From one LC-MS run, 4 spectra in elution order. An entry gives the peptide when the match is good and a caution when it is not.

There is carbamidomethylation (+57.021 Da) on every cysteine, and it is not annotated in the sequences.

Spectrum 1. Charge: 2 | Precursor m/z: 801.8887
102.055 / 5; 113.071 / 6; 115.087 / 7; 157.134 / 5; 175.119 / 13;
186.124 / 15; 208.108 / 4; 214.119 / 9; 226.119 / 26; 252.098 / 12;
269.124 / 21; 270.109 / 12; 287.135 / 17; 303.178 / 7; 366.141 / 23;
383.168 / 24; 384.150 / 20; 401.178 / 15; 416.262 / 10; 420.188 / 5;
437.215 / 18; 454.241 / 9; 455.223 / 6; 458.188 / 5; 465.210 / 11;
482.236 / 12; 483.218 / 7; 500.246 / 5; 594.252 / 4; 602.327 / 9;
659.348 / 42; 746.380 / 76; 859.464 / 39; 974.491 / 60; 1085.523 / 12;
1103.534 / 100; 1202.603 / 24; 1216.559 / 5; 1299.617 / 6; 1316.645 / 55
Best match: ER[Deamidated]NVEDLSGGELQR, probability 99%
Formula: C64H107N21O27
Source protein: ATP-binding cassette sub-family E member 1 (ABCE1, P61221)
Species: Homo sapiens
Fragment assignments:
175.119,y(1)
303.178,y(2)
416.262,y(3)
602.327,y(5)
659.348,y(6)
746.380,y(7)
859.464,y(8)
974.491,y(9)
1103.534,y(10)
1202.603,y(11)
1316.645,y(12)
287.135,b(2)
401.178,b(3)
500.246,b(4)
1085.523,y(10)-H2O
1299.617,y(12)-NH3
269.124,b(2)-H2O
270.109,b(2)-NH3
383.168,b(3)-H2O
384.150,b(3)-NH3
482.236,b(4)-H2O
483.218,b(4)-NH3
102.055,a(1)
186.124,internal-NV-CO
214.119,internal-NV
458.188,internal-NVED

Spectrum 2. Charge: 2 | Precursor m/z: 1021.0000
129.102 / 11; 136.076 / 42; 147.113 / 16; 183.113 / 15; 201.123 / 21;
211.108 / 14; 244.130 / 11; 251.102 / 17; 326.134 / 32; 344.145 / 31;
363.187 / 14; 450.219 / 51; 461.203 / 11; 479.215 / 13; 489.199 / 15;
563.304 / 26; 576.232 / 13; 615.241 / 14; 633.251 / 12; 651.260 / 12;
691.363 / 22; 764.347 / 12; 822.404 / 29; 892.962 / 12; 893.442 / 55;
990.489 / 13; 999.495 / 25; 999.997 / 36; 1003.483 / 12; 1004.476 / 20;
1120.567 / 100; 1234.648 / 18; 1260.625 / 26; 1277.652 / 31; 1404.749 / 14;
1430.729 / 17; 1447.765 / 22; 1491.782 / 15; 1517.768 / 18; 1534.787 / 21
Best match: EVDYSGLR[Deamidated]VQAMQISSEK, probability 99%
Formula: C86H141N23O32S
Source protein: Protein CDV3 homolog (CDV3, Q9UKY7)
Species: Homo sapiens
Fragment assignments:
147.113,y(1)
363.187,y(3)
450.219,y(4)
563.304,y(5)
691.363,y(6)
822.404,y(7)
893.442,y(8)
1120.567,y(10)
1277.652,y(11)
1447.765,y(13)
1534.787,y(14)
344.145,b(3)
651.260,b(6)
764.347,b(7)
129.102,y(1)-H2O
1004.476,y(9)-NH3
1260.625,y(11)-NH3
1430.729,y(13)-NH3
1517.768,y(14)-NH3
211.108,b(2)-H2O
326.134,b(3)-H2O
489.199,b(4)-H2O
576.232,b(5)-H2O
633.251,b(6)-H2O
1003.483,b(9)-NH3
201.123,a(2)
251.102,internal-YS
136.076,imm Y

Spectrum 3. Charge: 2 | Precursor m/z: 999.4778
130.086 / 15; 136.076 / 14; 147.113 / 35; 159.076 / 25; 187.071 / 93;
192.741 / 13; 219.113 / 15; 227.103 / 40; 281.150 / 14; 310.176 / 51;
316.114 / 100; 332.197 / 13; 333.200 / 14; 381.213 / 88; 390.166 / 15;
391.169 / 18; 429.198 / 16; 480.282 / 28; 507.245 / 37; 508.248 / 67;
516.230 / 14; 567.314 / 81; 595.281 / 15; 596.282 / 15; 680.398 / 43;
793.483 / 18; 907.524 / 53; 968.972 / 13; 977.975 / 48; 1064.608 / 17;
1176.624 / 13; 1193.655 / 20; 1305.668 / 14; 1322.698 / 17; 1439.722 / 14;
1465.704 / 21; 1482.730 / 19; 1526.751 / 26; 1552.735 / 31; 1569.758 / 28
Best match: GEELSCEER[Deamidated]NLLSVAYK, probability 80%; or GEELSCEERN[Deamidated]LLSVAYK, probability 15%
Source protein: 14-3-3 protein sigma (SFN, P31947)
Species: Homo sapiens
Fragment assignments for the leading candidate:
147.113,y(1)
310.176,y(2)
381.213,y(3)
480.282,y(4)
567.314,y(5)
680.398,y(6)
793.483,y(7)
907.524,y(8)
1064.608,y(9)
1193.655,y(10)
1322.698,y(11)
1482.730,y(12)
1569.758,y(13)
187.071,b(2)
316.114,b(3)
429.198,b(4)
516.230,b(5)
130.086,y(1)-NH3
1176.624,y(10)-NH3
1305.668,y(11)-NH3
1465.704,y(12)-NH3
1552.735,y(13)-NH3
159.076,a(2)
136.076,imm Y

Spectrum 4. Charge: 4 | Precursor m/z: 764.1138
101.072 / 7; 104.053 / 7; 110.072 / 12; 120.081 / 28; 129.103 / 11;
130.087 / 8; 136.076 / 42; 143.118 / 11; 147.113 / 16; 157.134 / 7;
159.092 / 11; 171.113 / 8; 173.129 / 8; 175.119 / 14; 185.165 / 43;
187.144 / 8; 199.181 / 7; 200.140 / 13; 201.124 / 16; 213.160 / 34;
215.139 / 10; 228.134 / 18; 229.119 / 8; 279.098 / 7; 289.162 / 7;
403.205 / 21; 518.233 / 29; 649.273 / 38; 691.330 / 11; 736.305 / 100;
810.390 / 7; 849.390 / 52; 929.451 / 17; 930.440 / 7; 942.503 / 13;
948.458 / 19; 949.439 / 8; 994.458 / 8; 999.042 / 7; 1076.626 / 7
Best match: VLYDAELSQMQTHVSDTSVVLSMDNNR selected as M+1, probability 90%
Formula: C127H206N36O47S2
Source protein: Keratin, type II cytoskeletal 4 (KRT4, P19013)
Species: Homo sapiens
Fragment assignments:
175.119,y(1)
289.162,y(2)
403.205,y(3)
518.233,y(4)
649.273,y(5)
736.305,y(6)
849.390,y(7)
948.458,y(8)
213.160,b(2)
691.330,b(6)
930.440,y(8)-H2O
994.458,b(18)-H2O²⁺
185.165,a(2)
173.129,internal-LS-CO
201.124,internal-LS
279.098,internal-YD
101.072,imm Q
104.053,imm M
110.072,imm H
136.076,imm Y

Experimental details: Species of origin: Homo sapiens. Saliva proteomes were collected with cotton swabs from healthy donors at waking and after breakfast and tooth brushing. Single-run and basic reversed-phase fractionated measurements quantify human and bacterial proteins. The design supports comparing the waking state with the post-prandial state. Conditions of this sample: material: saliva; clinical group: healthy; fraction: 6. Proteolysis: trypsin. The spectra were recorded with HCD fragmentation.